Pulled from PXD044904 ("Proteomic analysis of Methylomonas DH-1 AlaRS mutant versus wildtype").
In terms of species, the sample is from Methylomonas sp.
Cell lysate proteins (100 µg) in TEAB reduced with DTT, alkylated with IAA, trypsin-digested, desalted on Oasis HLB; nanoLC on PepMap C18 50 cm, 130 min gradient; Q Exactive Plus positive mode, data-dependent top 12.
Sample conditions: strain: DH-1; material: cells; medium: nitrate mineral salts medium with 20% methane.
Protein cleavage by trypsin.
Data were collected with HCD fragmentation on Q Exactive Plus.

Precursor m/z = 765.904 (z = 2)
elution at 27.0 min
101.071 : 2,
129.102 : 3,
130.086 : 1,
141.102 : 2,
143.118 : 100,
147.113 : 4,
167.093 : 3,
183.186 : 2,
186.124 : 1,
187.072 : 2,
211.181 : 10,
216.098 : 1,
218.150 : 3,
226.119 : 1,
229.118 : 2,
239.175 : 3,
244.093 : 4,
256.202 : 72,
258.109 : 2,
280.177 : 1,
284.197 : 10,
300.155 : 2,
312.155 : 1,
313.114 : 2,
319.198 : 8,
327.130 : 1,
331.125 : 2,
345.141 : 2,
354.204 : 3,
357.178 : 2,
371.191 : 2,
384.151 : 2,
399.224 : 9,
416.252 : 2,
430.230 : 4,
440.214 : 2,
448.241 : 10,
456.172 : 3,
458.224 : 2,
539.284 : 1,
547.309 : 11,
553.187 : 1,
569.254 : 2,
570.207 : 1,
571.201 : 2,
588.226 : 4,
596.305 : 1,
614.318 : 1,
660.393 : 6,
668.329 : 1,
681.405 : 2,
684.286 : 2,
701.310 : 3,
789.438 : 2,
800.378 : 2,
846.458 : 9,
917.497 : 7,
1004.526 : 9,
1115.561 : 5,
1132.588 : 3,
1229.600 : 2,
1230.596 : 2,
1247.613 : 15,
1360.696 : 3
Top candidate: [Carbamidomethyl]-LIDQSAGEIVETAK (prob. 80%); none of these (prob. 20%)
Peaks accounted for:
mz,ion
147.11,y(1)
218.15,y(2)
319.20,y(3)
448.24,y(4)
547.31,y(5)
660.39,y(6)
789.44,y(7)
846.46,y(8)
917.50,y(9)
1004.53,y(10)
1132.59,y(11)
1247.61,y(12)
1360.70,y(13)
284.20,b(2)
399.22,b(3)
614.32,b(5)
129.10,y(1)-H2O
130.09,y(1)-NH3
430.23,y(4)-H2O
1115.56,y(11)-NH3
1229.60,y(12)-H2O
1230.60,y(12)-NH3
596.31,b(5)-H2O
668.33,b(6)-NH3
143.12,a(1)
256.20,a(2)
187.07,GE internal
216.10,QS internal
229.12,ID internal
244.09,DQ internal
258.11,AGE internal
300.16,GEI internal
313.11,DQS-H2O internal
331.13,DQS internal
345.14,SAGE internal
357.18,IDQ internal
371.19,AGEI internal
101.07,Q immonium